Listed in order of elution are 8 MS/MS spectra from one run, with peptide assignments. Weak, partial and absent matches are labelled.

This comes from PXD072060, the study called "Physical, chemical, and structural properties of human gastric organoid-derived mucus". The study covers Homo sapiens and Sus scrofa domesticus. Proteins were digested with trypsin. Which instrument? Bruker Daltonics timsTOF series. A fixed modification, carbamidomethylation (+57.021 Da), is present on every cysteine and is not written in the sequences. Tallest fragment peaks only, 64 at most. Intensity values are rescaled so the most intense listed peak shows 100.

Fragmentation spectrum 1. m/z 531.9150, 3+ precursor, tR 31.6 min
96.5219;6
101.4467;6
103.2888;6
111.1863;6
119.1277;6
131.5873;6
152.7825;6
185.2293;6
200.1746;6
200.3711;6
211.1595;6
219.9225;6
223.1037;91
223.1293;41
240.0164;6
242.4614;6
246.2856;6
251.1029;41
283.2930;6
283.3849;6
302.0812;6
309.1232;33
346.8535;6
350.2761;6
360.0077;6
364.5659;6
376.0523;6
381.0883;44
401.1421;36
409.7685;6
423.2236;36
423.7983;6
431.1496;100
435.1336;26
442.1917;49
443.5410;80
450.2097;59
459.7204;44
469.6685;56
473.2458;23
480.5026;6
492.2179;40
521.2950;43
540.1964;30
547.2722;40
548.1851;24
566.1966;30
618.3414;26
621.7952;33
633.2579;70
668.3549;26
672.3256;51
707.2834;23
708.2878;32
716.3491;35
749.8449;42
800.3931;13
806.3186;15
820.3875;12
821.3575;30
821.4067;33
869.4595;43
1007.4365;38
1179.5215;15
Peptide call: SYTCNVNHPATTTK [fairly high, 90%]
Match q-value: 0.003
Peak labels: a2 at 223.1037, b2 at 251.1029, y5 at 521.2950, y6 at 618.3414, y11^2+ at 621.7952, y12^2+ at 672.3256, b6-H2O at 707.2834, y8 at 869.4595

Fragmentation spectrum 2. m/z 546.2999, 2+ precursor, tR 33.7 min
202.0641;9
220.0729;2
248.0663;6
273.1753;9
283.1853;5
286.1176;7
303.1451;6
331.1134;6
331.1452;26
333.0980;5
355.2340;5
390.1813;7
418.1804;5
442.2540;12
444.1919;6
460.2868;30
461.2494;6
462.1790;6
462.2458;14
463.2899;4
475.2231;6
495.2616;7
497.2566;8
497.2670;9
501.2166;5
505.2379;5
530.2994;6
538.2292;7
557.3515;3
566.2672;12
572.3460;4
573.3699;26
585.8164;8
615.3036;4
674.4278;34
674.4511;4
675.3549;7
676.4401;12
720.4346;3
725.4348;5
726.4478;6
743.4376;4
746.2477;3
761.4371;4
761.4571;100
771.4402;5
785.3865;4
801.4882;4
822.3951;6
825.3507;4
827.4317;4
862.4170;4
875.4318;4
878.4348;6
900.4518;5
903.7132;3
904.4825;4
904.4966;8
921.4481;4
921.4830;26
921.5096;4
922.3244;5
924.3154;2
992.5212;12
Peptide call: VACSTISVVR [high, 99%]
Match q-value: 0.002
Peak labels: a3 at 303.1451, b3 at 331.1452, a4 at 390.1813, b4 at 418.1804, y4 at 460.2868, y8^2+ at 461.2494, b5-H2O at 501.2166, y5 at 573.3699, y6 at 674.4278, y7-H2O at 743.4376, y7 at 761.4571, y8 at 921.4830, y9 at 992.5212

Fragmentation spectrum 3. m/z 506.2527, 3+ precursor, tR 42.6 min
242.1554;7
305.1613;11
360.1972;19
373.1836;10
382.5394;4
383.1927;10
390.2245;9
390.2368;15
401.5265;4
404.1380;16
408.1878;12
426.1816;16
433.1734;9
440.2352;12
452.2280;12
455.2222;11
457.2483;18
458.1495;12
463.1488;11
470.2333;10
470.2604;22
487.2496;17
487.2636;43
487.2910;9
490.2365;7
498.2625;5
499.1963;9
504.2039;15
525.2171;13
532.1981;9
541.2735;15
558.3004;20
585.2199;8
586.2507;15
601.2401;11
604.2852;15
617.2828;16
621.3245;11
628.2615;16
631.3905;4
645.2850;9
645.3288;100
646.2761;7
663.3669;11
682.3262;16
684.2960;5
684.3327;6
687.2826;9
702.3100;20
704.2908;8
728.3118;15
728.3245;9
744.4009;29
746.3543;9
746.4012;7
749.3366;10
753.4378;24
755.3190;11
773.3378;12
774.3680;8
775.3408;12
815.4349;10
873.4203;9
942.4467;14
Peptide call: QLGCGWAVSAPGSAR [fairly high, 90%]
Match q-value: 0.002
Peak labels: y4-NH3 at 373.1836, internal-CGW at 404.1380, y5-NH3 at 470.2333, y5 at 487.2636, b5-NH3 at 499.1963, y6-NH3 at 541.2735, y6 at 558.3004, y7 at 645.3288, b6-H2O at 684.2960, b6 at 702.3100, y8 at 744.4009, b7-H2O at 755.3190, b7 at 773.3378, y9 at 815.4349

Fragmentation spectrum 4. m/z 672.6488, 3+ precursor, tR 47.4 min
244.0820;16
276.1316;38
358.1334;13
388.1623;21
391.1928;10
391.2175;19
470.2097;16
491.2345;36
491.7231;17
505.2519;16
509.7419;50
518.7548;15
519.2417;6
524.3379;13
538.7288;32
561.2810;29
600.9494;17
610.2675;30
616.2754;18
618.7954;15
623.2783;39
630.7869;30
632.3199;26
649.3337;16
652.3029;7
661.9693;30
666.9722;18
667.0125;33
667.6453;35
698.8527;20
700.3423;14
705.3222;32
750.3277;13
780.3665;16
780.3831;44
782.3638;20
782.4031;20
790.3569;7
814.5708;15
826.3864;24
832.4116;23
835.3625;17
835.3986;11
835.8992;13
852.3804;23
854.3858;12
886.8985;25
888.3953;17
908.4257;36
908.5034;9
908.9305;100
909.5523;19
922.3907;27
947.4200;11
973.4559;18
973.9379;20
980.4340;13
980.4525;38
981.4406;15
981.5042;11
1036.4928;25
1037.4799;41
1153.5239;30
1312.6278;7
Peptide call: AEFNKDFQQQMQNYPK [fairly high, 90%]
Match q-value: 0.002
Peak labels: y8^2+ at 518.7548, b10-NH3^2+ at 610.2675, b10^2+ at 618.7954, y5 at 649.3337, prec-NH3^3+ at 666.9722, b6 at 705.3222, y6 at 780.3665, y13-NH3^2+ at 826.3864, b7-NH3 at 835.3625, b7 at 852.3804, b14^2+ at 886.8985, y7 at 908.4257, b8 at 980.4525, y8 at 1036.4928

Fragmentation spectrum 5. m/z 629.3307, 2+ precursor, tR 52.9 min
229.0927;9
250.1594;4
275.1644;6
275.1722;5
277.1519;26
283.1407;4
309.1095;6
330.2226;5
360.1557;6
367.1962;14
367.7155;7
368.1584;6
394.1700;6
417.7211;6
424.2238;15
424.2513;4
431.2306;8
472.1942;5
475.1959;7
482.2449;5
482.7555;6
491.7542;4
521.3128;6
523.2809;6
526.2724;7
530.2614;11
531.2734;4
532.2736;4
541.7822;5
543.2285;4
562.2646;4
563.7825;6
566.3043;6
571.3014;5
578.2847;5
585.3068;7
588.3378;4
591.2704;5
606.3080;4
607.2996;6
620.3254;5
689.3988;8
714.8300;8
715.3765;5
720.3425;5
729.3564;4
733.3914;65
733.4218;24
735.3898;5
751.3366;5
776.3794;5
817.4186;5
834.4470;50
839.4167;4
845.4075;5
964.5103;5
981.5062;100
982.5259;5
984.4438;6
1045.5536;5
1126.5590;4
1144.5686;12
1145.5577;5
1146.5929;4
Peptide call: IYFTPDFVAGK [high, 99%]
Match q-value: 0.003
Peak labels: y3 at 275.1722, b2 at 277.1519, internal-PDF at 360.1557, y7^2+ at 367.1962, y8^2+ at 417.7211, b3 at 424.2238, y9-H2O^2+ at 482.2449, y5 at 521.3128, internal-PDFVA at 530.2614, y10-H2O^2+ at 563.7825, prec-H2O^2+ at 620.3254, y7-H2O at 715.3765, y7 at 733.3914, y8-NH3 at 817.4186, y8 at 834.4470, y9 at 981.5062, y10-H2O at 1126.5590, y10 at 1144.5686

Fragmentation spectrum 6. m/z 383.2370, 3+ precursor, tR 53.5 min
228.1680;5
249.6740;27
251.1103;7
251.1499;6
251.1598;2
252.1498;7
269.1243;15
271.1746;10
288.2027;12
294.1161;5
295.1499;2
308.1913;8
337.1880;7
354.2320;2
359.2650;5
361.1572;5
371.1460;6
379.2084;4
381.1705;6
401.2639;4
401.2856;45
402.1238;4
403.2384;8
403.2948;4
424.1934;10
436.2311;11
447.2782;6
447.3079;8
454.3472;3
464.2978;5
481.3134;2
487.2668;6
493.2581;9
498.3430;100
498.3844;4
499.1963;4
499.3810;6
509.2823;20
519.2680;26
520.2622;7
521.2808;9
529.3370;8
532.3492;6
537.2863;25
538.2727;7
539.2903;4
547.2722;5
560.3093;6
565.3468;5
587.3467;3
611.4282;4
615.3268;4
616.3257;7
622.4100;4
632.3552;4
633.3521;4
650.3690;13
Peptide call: IHQGTLPILR [high, 99%]
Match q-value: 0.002
Peak labels: y4^2+ at 249.6740, b2 at 251.1499, y2-NH3 at 271.1746, y2 at 288.2027, b3 at 379.2084, y3 at 401.2856, internal-HQGT at 424.1934, b4 at 436.2311, y4-NH3 at 481.3134, y4 at 498.3430, a5 at 509.2823, b5-H2O at 519.2680, b5 at 537.2863, y5 at 611.4282, b6-H2O at 632.3552, b6 at 650.3690

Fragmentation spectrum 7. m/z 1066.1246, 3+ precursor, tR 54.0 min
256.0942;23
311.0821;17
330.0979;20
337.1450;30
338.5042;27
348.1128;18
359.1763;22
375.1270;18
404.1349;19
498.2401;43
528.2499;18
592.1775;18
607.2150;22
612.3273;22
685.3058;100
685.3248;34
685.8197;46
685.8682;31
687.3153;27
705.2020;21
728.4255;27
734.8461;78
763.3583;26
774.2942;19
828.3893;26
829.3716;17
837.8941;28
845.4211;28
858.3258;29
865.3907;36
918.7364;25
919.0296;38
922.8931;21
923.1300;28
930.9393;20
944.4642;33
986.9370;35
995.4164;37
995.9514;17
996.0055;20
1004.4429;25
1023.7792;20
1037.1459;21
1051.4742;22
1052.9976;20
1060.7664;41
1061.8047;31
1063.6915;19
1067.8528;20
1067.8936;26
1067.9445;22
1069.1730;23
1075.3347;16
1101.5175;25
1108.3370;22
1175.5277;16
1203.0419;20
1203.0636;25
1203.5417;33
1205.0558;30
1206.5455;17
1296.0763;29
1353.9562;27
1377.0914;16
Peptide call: EGCVCDAGFVLSGDTCVPVGQCGCLHEGR [fairly high, 90%]
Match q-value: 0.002
Peak labels: y4 at 498.2401, y12^2+ at 685.3058, y13^2+ at 734.8461, y7 at 828.3893, y15^2+ at 865.3907, y16^2+ at 922.8931, y19^2+ at 1051.4742, y22^2+ at 1203.0419, y22^2+ iso1 at 1203.5417, y24^2+ at 1296.0763

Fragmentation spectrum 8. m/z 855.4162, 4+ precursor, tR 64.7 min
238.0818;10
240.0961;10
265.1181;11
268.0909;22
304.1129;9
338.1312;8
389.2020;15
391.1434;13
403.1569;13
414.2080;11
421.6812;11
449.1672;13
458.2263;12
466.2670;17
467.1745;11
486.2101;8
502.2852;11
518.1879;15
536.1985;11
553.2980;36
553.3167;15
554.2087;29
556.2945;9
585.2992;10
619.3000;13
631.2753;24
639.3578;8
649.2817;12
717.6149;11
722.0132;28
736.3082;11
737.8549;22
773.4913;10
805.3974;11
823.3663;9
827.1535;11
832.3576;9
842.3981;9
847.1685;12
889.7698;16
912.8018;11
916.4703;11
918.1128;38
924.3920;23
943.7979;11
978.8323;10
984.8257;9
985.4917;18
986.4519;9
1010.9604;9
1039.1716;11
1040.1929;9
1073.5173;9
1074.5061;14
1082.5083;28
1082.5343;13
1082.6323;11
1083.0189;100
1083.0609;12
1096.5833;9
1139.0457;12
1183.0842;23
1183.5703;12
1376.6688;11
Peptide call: DSTYSLSSTLSLPTSQYLSHNLYSCEVTHK [low, 60%]; else anything else [low, 40%]
Peak labels: b3 at 304.1129, internal-LSST at 389.2020, b4-H2O at 449.1672, b4 at 467.1745, b5-H2O at 536.1985, b5 at 554.2087, b6-H2O at 649.2817, y18^3+ at 722.0132, b7-H2O at 736.3082, y12^2+ at 737.8549, y7-H2O at 842.3981, y24^3+ at 918.1128, b9-H2O at 924.3920, y26^3+ at 984.8257, y27^3+ at 1039.1716, y18-H2O^2+ at 1073.5173, y18^2+ at 1082.5083, y19^2+ at 1139.0457, y24^2+ at 1376.6688